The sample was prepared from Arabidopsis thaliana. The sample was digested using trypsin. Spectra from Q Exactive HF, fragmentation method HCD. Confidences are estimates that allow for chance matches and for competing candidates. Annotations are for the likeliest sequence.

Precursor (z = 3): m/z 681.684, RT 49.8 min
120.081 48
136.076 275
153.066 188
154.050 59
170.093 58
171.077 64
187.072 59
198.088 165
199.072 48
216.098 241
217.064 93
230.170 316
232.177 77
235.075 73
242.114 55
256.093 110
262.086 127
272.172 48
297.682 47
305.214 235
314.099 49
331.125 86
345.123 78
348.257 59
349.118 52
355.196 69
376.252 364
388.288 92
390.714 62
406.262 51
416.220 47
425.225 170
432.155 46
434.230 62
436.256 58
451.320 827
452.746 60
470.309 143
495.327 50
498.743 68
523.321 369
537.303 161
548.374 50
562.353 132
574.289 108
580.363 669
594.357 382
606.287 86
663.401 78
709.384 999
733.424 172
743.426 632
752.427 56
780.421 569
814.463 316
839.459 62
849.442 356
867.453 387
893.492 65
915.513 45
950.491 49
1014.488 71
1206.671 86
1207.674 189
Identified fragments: 451.32 y1; 580.36 y2; 743.43 y3; 814.46 y4; 915.51 y5; 376.25 b1; 523.32 b2; 594.36 b3; 709.38 b4; 780.42 b5; 867.45 b6; 1014.49 b7; 562.35 y2-H2O; 849.44 b6-H2O; 950.49 b7-CH4SO; 348.26 a1; 495.33 a2; 752.43 a5; 839.46 a6; 187.07 int AD; 198.09 int NT-H2O; 216.10 int NT; 217.06 int SM[Oxidation]-H2O; 235.08 int SM[Oxidation]; 262.09 int M[Oxidation]N; 349.12 int SM[Oxidation]N; 120.08 F immonium; 136.08 Y immonium; 305.21 cleaved tag
Putative IDs:
  [TMTpro]-AFADASM[Oxidation]NTAYEK[TMTpro] (near certain)
Theoretical neutral mass: 2042.0276 Da; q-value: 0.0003; Species: Arabidopsis thaliana; Stretches of unproven order: none